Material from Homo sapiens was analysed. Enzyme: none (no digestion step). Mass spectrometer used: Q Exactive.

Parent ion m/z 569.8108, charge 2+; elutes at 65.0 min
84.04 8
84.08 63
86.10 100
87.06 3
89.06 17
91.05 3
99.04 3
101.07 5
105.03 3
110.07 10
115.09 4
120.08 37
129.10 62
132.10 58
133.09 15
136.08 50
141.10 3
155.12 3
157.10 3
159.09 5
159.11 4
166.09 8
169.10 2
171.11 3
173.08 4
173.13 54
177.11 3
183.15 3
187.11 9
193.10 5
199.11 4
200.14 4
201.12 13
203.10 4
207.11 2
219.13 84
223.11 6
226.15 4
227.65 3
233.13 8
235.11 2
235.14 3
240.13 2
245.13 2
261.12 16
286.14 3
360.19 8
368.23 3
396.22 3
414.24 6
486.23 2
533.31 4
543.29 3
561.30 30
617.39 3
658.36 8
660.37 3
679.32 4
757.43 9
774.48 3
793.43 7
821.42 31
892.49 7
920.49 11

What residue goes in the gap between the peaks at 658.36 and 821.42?
The difference is 163.06, which corresponds to tyrosine (Y), residue mass 163.06.

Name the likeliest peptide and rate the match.
KLGDFPYVSI
How sure: very high
Alternative assignments: n/a

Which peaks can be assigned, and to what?
86.10 -> imm(L/I), 219.13 -> y(2)+, 84.08 -> imm(K-NH3), 132.10 -> y(1)+, 136.08 -> imm(Y), 120.08 -> imm(F), 821.42 -> b(7)+, 561.30 -> b(5)+, 261.12 -> PY internal, 201.12 -> y(2)-H2O+, 920.49 -> b(8)+, 187.11 -> VS internal, 658.36 -> b(6)+, 233.13 -> PY-CO internal, 360.19 -> PYV internal, 892.49 -> a(8)+, 793.43 -> a(7)+, 414.24 -> b(4)+, 159.11 -> VS-CO internal, 533.31 -> a(5)+, 171.11 -> LG internal, 396.22 -> b(4)-H2O+, 286.14 -> LGD internal, 543.29 -> b(5)-H2O+, 169.10 -> VS-H2O internal, 245.13 -> FP internal

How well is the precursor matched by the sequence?
Calculation gives m/z 569.8108, hence an error of 0.0 ppm.

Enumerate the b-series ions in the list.
b4, b5, b6, b7 and b8.

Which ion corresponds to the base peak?
The peak at m/z 86.10 is imm(L/I): the immonium ion of leucine or isoleucine.

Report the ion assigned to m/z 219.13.
That's y(2)+ at m/z 219.13, in other words the last 2 residues (SI), charge 1+.